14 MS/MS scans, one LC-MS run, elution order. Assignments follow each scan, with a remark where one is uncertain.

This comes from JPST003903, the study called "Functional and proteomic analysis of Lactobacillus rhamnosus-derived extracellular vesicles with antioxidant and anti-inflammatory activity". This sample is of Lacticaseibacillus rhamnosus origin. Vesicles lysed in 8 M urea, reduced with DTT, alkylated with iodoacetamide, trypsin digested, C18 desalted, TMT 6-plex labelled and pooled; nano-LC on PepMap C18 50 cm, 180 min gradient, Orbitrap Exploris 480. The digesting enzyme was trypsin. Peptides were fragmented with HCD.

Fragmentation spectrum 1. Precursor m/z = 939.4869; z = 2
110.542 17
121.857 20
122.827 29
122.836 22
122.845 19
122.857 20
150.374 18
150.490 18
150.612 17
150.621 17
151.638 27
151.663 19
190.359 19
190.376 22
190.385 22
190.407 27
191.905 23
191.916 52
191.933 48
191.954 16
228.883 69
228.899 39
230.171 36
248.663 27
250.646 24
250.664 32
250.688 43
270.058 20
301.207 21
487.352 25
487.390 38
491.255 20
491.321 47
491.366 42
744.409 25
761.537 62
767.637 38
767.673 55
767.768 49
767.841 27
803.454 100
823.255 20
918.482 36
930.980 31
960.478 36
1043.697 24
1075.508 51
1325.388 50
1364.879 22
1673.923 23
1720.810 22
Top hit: [+229.1629]-AEAATATDN[+0.9840]GQGQGK[+229.1629] (35%)
Observed mass: 1876.959 Da
Fragment annotation: 803.454 is y6, 918.482 is y7, 301.207 is b1, 744.409 is b6, 960.478 is b8, 1075.508 is b9, 930.980 is parent-NH3++, 230.171 is tag ion

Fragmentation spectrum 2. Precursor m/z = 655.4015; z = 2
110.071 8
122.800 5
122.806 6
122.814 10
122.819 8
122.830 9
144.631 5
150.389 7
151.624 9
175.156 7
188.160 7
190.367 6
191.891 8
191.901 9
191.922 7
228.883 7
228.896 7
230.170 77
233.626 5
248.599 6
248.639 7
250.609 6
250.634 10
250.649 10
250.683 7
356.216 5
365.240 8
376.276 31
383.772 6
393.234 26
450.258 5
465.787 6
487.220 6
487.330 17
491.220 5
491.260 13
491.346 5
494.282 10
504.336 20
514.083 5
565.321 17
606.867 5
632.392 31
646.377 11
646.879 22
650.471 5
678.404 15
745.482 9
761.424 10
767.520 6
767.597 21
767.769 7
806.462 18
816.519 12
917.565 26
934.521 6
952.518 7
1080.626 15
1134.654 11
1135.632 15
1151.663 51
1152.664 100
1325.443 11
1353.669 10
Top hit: [+229.1629]-YTALQQK[+229.1629] (99%)
Modifications: a TMT 6/10/11-plex tag on the N-terminus and a TMT 6/10/11-plex tag on K7 | Calculated mass: 1308.7807 Da | Observed mass: 1308.788 Da
Fragment annotation: 376.276 is y1, 504.336 is y2, 632.392 is y3, 745.482 is y4, 816.519 is y5, 917.565 is y6, 393.234 is b1, 494.282 is b2, 565.321 is b3, 678.404 is b4, 806.462 is b5, 934.521 is b6, 365.240 is a1, 230.170 is tag ion

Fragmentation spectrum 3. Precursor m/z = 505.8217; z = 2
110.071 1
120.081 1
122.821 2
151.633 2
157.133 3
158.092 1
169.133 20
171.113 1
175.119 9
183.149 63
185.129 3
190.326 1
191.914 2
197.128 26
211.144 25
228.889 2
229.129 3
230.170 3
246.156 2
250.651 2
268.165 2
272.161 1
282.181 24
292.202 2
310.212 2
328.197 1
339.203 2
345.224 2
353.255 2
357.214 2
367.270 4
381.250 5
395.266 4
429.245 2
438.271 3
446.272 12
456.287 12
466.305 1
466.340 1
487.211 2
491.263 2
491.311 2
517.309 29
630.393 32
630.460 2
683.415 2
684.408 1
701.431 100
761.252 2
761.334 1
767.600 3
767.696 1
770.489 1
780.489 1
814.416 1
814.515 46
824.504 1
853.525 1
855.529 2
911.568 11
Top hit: VPIALATVAR (99%)
Modifications: none | Calculated mass: 1009.6284 Da | Observed mass: 1009.629 Da
Fragment annotation: 175.119 is y1, 246.156 is y2, 345.224 is y3, 446.272 is y4, 517.309 is y5, 630.393 is y6, 701.431 is y7, 814.515 is y8, 911.568 is y9, 456.287 is y9++, 197.128 is b2, 310.212 is b3, 381.250 is b4, 158.092 is y1-NH3, 229.129 is y2-NH3, 328.197 is y3-NH3, 429.245 is y4-NH3, 683.415 is y7-H2O, 684.408 is y7-NH3, 292.202 is b3-H2O, 169.133 is a2, 353.255 is a4, 157.133 is internal IA-CO, 171.113 is internal VA, 183.149 is internal PI-CO, 185.129 is internal IA, 211.144 is internal PI, 272.161 is internal ATV, 282.181 is internal PIA, 357.214 is internal ALAT, 395.266 is internal PIAL, 466.305 is internal PIALA

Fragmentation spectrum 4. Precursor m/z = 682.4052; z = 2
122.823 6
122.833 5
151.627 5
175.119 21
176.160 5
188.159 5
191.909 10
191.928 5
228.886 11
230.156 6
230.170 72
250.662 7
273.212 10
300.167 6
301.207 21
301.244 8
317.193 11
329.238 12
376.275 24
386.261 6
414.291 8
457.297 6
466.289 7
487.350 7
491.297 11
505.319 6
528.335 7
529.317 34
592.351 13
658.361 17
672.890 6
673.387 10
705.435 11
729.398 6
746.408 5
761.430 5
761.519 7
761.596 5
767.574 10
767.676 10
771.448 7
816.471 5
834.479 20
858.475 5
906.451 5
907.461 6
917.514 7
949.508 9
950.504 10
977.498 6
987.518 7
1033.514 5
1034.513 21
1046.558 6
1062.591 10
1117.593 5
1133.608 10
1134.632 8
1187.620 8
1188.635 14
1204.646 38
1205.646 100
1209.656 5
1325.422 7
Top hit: [+229.1629]-ALDELSEK[+229.1629] isolated at M+1 (90%)
Modifications: a TMT 6/10/11-plex tag on the N-terminus and a TMT 6/10/11-plex tag on K8 | Calculated mass: 1361.7808 Da | Observed mass: 1362.796 Da (M+1 peak)
Fragment annotation: 376.275 is y1, 505.319 is y2, 592.351 is y3, 705.435 is y4, 834.479 is y5, 949.508 is y6, 1062.591 is y7, 301.207 is b1, 414.291 is b2, 529.317 is b3, 658.361 is b4, 771.448 is b5, 858.475 is b6, 987.518 is b7, 816.471 is y5-H2O, 273.212 is a1, 672.890 is parent-H2O++, 673.387 is parent-NH3++, 230.170 is tag ion, 950.504 is y6 isotope

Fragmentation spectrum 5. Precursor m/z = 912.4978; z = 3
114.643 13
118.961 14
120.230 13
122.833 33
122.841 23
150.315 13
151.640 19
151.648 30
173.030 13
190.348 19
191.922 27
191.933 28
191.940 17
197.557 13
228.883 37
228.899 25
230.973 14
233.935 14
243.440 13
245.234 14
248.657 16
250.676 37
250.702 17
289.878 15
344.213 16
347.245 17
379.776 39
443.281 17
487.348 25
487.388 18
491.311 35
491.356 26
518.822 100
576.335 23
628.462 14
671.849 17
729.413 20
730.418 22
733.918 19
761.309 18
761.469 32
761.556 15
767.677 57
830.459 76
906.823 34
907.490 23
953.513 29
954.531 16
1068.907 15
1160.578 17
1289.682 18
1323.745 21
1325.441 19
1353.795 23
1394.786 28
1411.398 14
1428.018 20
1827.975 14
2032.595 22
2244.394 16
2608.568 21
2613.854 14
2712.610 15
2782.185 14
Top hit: [+229.1629]-NVSAQTPQTNAAATN[+0.9840]YDILK[+229.1629]R (80%)
Observed mass: 2734.472 Da
Fragment annotation: 379.776 is y4++, 518.822 is y6++, 576.335 is y7++, 1323.745 is y9, 1394.786 is y10, 953.513 is y15++, 344.213 is b1, 443.281 is b2, 729.413 is b5, 830.459 is b6, 906.823 is parent-NH3+++

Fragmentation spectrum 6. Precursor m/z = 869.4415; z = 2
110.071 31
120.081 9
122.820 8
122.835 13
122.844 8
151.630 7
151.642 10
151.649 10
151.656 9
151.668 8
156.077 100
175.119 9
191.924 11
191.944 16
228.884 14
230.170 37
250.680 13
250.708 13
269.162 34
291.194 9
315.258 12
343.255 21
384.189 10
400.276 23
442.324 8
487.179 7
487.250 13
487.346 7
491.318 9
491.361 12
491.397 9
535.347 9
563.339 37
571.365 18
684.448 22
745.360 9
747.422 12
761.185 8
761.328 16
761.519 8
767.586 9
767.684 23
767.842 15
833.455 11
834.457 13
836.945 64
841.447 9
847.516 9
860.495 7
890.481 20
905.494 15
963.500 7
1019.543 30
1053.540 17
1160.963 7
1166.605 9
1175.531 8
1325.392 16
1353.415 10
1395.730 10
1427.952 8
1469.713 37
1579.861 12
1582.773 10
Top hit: [+229.1629]-GIYPSSANFSTDLH (98%)
Modifications: a TMT 6/10/11-plex tag on the N-terminus | Calculated mass: 1736.8573 Da | Observed mass: 1736.868 Da
Fragment annotation: 156.077 is y1, 269.162 is y2, 384.189 is y3, 1175.531 is y11, 400.276 is b2, 563.339 is b3, 747.422 is b5, 834.457 is b6, 905.494 is b7, 1019.543 is b8, 1166.605 is b9, 1469.713 is b12, 535.347 is a3, 110.071 is imm(H), 120.081 is imm(F), 230.170 is tag ion

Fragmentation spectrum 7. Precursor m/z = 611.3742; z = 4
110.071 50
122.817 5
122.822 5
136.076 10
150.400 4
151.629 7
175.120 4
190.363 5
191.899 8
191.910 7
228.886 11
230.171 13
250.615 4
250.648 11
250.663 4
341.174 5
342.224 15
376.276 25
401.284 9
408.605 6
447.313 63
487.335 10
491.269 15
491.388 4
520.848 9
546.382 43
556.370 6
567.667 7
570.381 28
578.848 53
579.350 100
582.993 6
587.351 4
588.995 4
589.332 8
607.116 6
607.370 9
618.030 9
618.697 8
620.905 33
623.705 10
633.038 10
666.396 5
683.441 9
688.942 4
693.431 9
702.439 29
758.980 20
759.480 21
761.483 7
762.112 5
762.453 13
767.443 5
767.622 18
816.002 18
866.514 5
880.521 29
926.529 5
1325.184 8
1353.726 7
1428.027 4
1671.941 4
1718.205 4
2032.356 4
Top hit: [+229.1629]-TIK[+229.1629]PAAVTYLNEHVAK[+229.1629] (99%)
Modifications: a TMT 6/10/11-plex tag on the N-terminus, a TMT 6/10/11-plex tag on K3 and a TMT 6/10/11-plex tag on K16 | Calculated mass: 2441.4615 Da | Observed mass: 2441.468 Da
Fragment annotation: 376.276 is y1, 447.313 is y2, 546.382 is y3, 683.441 is y4, 342.224 is y4++, 926.529 is y6, 401.284 is b3++, 520.848 is b6++, 570.381 is b7++, 620.905 is b8++, 702.439 is b9++, 758.980 is b10++, 816.002 is b11++, 880.521 is b12++, 633.038 is b13+++, 693.431 is b9-H2O++, 607.116 is parent-NH3++++, 110.071 is imm(H), 136.076 is imm(Y), 230.171 is tag ion, 607.370 is parent-NH3++++ isotope, 759.480 is b10++ isotope

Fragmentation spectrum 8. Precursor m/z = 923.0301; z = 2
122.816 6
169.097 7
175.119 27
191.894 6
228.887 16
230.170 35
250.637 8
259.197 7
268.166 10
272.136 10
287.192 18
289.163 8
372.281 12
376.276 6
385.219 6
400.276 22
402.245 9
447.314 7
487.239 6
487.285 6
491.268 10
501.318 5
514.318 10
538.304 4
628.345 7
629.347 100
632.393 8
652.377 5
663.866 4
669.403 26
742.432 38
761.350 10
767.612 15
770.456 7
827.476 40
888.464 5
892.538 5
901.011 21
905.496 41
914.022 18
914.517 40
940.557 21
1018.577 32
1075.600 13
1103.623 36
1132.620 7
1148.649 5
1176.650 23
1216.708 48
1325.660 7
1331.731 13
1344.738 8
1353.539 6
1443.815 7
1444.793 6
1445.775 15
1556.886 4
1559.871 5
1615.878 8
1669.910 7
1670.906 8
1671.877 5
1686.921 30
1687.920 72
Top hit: [+229.1629]-GLNDIYIGTPAVINR (99%)
Modifications: a TMT 6/10/11-plex tag on the N-terminus | Calculated mass: 1844.0359 Da | Observed mass: 1844.046 Da
Fragment annotation: 175.119 is y1, 289.163 is y2, 402.245 is y3, 501.318 is y4, 669.403 is y6, 770.456 is y7, 827.476 is y8, 940.557 is y9, 1103.623 is y10, 1216.708 is y11, 1331.731 is y12, 1445.775 is y13, 287.192 is b1, 400.276 is b2, 514.318 is b3, 629.347 is b4, 742.432 is b5, 905.496 is b6, 1018.577 is b7, 1075.600 is b8, 1176.650 is b9, 1344.738 is b11, 1443.815 is b12, 1556.886 is b13, 272.136 is y2-NH3, 385.219 is y3-NH3, 652.377 is y6-NH3, 888.464 is b6-NH3, 259.197 is a1, 372.281 is a2, 1148.649 is a9, 914.022 is parent-H2O++, 914.517 is parent-NH3++, 169.097 is internal PA, 268.166 is internal PAV, 230.170 is tag ion

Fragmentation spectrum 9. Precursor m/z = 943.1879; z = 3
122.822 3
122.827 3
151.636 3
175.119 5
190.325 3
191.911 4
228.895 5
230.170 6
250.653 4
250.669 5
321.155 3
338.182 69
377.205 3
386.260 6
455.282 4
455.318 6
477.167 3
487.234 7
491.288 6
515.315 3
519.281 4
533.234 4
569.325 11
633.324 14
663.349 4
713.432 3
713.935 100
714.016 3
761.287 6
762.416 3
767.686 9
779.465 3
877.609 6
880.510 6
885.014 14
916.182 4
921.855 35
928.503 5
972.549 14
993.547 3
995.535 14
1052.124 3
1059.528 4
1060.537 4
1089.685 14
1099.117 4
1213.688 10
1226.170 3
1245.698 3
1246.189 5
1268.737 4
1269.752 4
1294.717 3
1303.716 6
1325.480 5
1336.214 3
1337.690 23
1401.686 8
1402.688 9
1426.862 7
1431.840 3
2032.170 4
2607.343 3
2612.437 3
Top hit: [+229.1629]-M[+15.9949]AANPITN[+0.9840]GGLDPK[+229.1629]PLVLPDYR (90%)
Modifications: a TMT 6/10/11-plex tag on the N-terminus, oxidation on M1, deamidation on N8 and a TMT 6/10/11-plex tag on K14 | Calculated mass: 2826.5355 Da | Observed mass: 2826.542 Da
Fragment annotation: 175.119 is y1, 338.182 is y2, 663.349 is y5, 762.416 is y6, 972.549 is y8, 1426.862 is y10, 713.935 is y10++, 885.014 is y14++, 1226.170 is y21++, 377.205 is b1, 519.281 is b3, 633.324 is b4, 1059.528 is b8, 1401.686 is b12, 928.503 is b14++, 1245.698 is b20++, 321.155 is y2-NH3, 533.234 is y4-NH3, 455.282 is b3-CH4SO, 569.325 is b4-CH4SO, 779.465 is b6-CH4SO, 880.510 is b7-CH4SO, 995.535 is b8-CH4SO, 1337.690 is b12-CH4SO, 491.288 is a3, 921.855 is parent-CH4SO+++, 455.318 is internal PK[+229.1629], 877.609 is internal PK[+229.1629]PLVL, 230.170 is tag ion, 1060.537 is b8 isotope, 1246.189 is b20++ isotope, 1402.688 is b12 isotope

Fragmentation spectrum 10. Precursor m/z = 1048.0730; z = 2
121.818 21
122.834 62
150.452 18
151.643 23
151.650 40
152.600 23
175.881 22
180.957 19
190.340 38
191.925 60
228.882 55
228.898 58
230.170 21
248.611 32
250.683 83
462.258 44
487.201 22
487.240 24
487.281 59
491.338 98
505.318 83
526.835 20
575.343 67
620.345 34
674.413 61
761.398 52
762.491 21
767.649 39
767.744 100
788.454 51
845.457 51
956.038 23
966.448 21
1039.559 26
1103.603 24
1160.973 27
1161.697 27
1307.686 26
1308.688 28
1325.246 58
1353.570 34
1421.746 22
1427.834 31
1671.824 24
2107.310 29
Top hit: [+229.1629]-TMLVNPAFFPQN[+0.9840]EK[+229.1629] (99%)
Modifications: a TMT 6/10/11-plex tag on the N-terminus, deamidation on N12 and a TMT 6/10/11-plex tag on K14 | Calculated mass: 2094.1225 Da | Observed mass: 2094.131 Da
Fragment annotation: 505.318 is y2, 620.345 is y3, 845.457 is y5, 1307.686 is y9, 462.258 is b2, 575.343 is b3, 674.413 is b4, 788.454 is b5, 1103.603 is b8, 1039.559 is parent-NH3++, 230.170 is tag ion, 1308.688 is y9 isotope

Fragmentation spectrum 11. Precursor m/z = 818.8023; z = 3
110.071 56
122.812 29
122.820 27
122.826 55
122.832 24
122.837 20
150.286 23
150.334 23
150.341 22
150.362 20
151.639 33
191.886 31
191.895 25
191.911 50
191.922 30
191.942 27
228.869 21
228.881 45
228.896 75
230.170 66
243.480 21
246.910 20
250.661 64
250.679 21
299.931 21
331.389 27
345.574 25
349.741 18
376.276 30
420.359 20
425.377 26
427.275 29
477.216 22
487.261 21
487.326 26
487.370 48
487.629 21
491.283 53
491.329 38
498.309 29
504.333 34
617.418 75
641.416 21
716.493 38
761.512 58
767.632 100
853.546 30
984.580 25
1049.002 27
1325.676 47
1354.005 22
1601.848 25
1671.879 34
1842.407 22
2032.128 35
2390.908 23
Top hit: [+229.1629]-ANIITVTAGGNDLMHVLQK[+229.1629] isolated at M+1 (50%); alternatively [+229.1629]-ANIITVTAGGN[+0.9840]DLMHVLQK[+229.1629] (35%)
A deamidated peptide is hard to tell from a heavier isotope of the unmodified one.
Observed mass: 2453.385 Da (M+1 peak)
Fragment annotation under the best match: 376.276 is y1, 504.333 is y2, 617.418 is y3, 716.493 is y4, 853.546 is y5, 427.275 is y5++, 984.580 is y6, 641.416 is b4, 110.071 is imm(H), 230.170 is tag ion

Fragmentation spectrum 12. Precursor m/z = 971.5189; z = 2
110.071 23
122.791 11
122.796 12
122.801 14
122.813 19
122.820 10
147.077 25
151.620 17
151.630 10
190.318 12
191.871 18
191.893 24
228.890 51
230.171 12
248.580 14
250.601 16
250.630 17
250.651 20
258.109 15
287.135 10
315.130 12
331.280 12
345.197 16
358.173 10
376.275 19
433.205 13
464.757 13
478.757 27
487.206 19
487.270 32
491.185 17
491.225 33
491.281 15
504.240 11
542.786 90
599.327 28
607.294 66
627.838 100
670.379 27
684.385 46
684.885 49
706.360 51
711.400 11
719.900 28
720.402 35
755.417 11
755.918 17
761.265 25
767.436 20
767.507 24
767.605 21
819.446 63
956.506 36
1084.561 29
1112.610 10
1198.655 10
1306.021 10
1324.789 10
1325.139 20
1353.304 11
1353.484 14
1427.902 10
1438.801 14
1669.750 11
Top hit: [+229.1629]-DFDVIHQLGLAATGQQ (99%)
Modifications: a TMT 6/10/11-plex tag on the N-terminus | Calculated mass: 1941.0159 Da | Observed mass: 1941.023 Da
Fragment annotation: 147.077 is y1, 433.205 is y4, 504.240 is y5, 345.197 is b1, 607.294 is b3, 706.360 is b4, 819.446 is b5, 956.506 is b6, 1084.561 is b7, 599.327 is b8++, 627.838 is b9++, 684.385 is b10++, 1438.801 is b11, 719.900 is b11++, 755.417 is b12++, 258.109 is y2-NH3, 315.130 is y3-NH3, 287.135 is internal TGQ, 358.173 is internal ATGQ, 110.071 is imm(H), 230.171 is tag ion, 684.885 is b10++ isotope, 720.402 is b11++ isotope, 755.918 is b12++ isotope

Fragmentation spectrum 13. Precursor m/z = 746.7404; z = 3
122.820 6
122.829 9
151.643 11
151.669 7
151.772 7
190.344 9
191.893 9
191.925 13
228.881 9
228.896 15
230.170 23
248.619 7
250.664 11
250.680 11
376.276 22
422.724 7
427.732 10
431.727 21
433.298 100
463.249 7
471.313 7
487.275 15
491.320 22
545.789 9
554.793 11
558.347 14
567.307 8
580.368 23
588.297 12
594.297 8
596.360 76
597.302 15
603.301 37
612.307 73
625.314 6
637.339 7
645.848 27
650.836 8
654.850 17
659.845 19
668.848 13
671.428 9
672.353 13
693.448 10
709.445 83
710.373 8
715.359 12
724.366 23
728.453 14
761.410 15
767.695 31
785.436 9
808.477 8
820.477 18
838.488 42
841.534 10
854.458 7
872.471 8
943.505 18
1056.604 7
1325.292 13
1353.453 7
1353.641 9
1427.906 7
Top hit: [+229.1629]-QQDALSALSGGATDLFGK[+229.1629] isolated at M+1 (90%)
Modifications: a TMT 6/10/11-plex tag on the N-terminus and a TMT 6/10/11-plex tag on K18 | Calculated mass: 2236.2105 Da | Observed mass: 2237.199 Da (M+1 peak)
Fragment annotation: 376.276 is y1, 433.298 is y2, 580.368 is y3, 693.448 is y4, 808.477 is y5, 672.353 is b4, 785.436 is b5, 872.471 is b6, 943.505 is b7, 854.458 is b6-H2O, 230.170 is tag ion

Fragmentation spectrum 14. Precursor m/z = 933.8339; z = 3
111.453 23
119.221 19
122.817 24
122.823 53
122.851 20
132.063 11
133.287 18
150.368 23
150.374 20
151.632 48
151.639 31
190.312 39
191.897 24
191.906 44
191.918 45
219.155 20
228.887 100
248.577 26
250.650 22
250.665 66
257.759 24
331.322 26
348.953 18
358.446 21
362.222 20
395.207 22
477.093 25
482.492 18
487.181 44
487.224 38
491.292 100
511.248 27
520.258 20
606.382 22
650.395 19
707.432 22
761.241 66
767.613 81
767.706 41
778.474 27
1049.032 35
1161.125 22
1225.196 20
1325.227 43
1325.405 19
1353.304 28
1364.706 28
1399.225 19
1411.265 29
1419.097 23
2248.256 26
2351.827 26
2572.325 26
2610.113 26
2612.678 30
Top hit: [+229.1629]-AHGAADADTVYYTLLQTATMVK[+229.1629] isolated at M+1 (60%)
Observed mass: 2798.480 Da (M+1 peak)
Fragment annotation: 606.382 is y3, 707.432 is y4, 778.474 is y5, 520.258 is b9++, 511.248 is b9-H2O++